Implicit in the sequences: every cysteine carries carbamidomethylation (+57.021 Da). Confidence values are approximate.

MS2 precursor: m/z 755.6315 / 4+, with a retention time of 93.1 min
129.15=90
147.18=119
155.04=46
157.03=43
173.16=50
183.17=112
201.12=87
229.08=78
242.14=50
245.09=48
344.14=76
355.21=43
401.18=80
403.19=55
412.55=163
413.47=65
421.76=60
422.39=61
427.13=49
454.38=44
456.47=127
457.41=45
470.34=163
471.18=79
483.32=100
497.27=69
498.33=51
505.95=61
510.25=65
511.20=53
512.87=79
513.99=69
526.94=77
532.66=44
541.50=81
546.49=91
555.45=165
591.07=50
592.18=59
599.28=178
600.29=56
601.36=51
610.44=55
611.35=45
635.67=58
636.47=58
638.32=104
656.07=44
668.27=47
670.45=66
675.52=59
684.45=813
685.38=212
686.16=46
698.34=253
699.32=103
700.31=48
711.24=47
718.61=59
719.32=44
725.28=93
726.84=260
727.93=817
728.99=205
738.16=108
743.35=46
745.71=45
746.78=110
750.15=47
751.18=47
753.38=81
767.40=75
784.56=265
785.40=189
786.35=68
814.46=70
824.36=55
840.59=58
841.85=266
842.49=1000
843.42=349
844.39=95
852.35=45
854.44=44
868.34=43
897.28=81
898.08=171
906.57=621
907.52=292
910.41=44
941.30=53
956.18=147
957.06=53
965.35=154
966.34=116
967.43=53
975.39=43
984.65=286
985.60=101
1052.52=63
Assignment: LRETVVSGPLGVEDISPSMSPDDKSFTR
How sure: secure, 99%
PTMs: none | Precursor error: +0.0 ppm | Bond coverage: 15 of 27 | Taxon: Mus musculus | Order not shown by the fragments: L1-V5, S7-G8, L10-G11, P17-S20, S25-R28
Explained peaks:
| m/z | ion |
|---|---|
| 157.03 | y(1)-H2O |
| 242.14 | a(2) |
| 470.34 | b(9)^2+ |
| 510.25 | y(4) |
| 555.45 | b(11)^2+ |
| 599.28 | b(5) |
| 600.29 | b(5) iso1 |
| 638.32 | y(5) |
| 684.45 | y(12)^2+ |
| 698.34 | b(6) |
| 699.32 | b(6) iso1 |
| 726.84 | b(14)^2+ or y(20)^3+ |
| 727.93 | y(13)^2+ |
| 753.38 | y(6) |
| 767.40 | b(7)-H2O |
| 784.56 | y(14)^2+ |
| 824.36 | b(8)-H2O |
| 841.85 | y(15)^2+ |
| 842.49 | b(8) |
| 843.42 | b(8) iso1 |
| 868.34 | y(7) |
| 906.57 | y(16)^2+ |
| 956.18 | y(17)^2+ |
| 965.35 | y(8) |
| 966.34 | y(8) iso1 |
| 984.65 | b(19)^2+ or y(18)^2+ |

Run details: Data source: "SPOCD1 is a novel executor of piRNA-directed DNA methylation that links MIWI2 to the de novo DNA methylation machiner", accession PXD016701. The sample comes from Mus musculus. Recorded for this sample: material: foetal testis; time: embryonic day 16.5; genotype: Spocd1 HA-tagged (Spocd1HA/+); treatment: benzonase; extract: anti-HA immunoprecipitation. Digestion was done with trypsin. Recorded with HCD fragmentation (instrument: Orbitrap Fusion Lumos). Low-resolution MS/MS; allow 0.5 m/z on fragment masses.